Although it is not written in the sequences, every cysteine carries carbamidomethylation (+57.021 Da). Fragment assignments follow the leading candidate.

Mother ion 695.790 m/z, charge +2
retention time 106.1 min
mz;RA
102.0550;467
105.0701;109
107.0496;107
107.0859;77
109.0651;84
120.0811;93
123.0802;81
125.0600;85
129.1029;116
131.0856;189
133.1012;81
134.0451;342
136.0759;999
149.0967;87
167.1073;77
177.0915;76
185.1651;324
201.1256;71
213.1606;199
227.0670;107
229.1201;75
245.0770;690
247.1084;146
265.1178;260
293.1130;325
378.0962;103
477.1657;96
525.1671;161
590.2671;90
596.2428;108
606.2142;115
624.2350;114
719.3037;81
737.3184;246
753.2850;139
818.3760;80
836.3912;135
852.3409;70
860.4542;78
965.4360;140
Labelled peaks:
102.0550 imm E
120.0811 imm F
134.0451 y1
136.0759 imm Y
185.1651 a2
201.1256 int. VE-CO
213.1606 b2
229.1201 int. VE
245.0770 y2-H2O
265.1178 int. EY-CO
293.1130 int. EY
378.0962 int. DDM[Oxidation]
477.1657 int. DDM[Oxidation]V
525.1671 int. FDDM[Oxidation]
719.3037 b6-H2O
737.3184 b6
818.3760 b7-H2O
836.3912 b7
965.4360 b8
Putative peptide: VLFDDM[Oxidation]VEYED
Assignment confidence: confident, 99%
Chemical formula: C61H87N11O24S
Calculated monoisotopic mass: 1389.5646 Da
Backbone bonds with an ion: 5 of 10
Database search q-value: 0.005
Protein's organism: Saccharomyces cerevisiae
Cleavage: one end was not made by the enzyme
Order taken from the database: V1-L2, F3-M6, Y9-E10

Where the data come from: Species of origin: Saccharomyces cerevisiae. Conditions of this sample: material: mitochondria. The enzyme used for digestion was trypsin. MS/MS acquired on Orbitrap Exploris 480.